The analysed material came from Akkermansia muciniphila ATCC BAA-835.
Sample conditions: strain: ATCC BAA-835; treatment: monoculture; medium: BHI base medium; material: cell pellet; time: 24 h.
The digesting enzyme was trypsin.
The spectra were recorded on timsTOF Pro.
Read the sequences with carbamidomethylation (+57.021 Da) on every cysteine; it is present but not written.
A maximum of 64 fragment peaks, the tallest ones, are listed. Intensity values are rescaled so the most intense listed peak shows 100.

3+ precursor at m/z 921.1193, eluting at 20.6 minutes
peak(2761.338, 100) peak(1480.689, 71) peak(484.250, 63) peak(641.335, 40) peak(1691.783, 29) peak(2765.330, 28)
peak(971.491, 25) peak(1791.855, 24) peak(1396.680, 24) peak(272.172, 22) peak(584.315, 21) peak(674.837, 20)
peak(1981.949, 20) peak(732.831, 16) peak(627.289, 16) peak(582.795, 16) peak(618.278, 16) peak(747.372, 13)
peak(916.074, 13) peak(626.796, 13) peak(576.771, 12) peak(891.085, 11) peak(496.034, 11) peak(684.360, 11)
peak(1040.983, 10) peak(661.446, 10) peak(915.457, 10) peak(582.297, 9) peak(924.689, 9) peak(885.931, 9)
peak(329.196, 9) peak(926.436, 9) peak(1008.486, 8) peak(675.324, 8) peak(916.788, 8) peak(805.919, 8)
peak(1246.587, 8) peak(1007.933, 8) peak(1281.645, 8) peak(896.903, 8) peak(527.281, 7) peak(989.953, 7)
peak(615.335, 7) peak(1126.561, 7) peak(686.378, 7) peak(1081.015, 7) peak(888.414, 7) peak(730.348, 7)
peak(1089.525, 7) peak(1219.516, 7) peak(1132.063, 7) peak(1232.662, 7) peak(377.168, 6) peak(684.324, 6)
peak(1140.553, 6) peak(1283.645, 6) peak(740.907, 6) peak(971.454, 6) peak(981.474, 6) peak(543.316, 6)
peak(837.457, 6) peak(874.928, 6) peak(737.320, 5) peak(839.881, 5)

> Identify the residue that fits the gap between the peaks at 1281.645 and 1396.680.
The gap equals 115.035 and corresponds to aspartate (D), which has a residue mass of 115.027.

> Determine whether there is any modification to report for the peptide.
No modifications to list.

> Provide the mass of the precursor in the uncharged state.
Take the m/z, subtract 1.00728, multiply what remains by 3, and you get 2760.336 Da.

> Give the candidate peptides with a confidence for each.
#1 KAQAANYPFCTIDPNVGMVTVPDPR (confident, 99%)

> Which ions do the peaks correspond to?
272.17 -> y2; 484.25 -> y4; 527.28 -> y10-NH3 2+; 584.32 -> b6; 618.28 -> b11-NH3 2+; 626.80 -> b11 2+; 641.34 -> y12 2+; 684.36 -> y6; 730.35 -> b7-NH3; 747.37 -> b7; 805.92 -> y15 2+; 885.93 -> y16 2+; 915.46 -> precursor-NH3 3+; 971.49 -> y9; 989.95 -> b18 2+; 1081.02 -> b20-H2O 2+; 1089.53 -> y19 2+; 1281.65 -> y12; 1396.68 -> y13; 1480.69 -> b13; 1691.78 -> b15; 2761.34 -> precursor

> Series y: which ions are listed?
y2, y4, y6, y9, y12, y13, y15, y16 and y19.

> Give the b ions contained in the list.
b6, b7, b11, b13, b15 and b18.

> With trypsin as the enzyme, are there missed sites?
1 in total, after K1.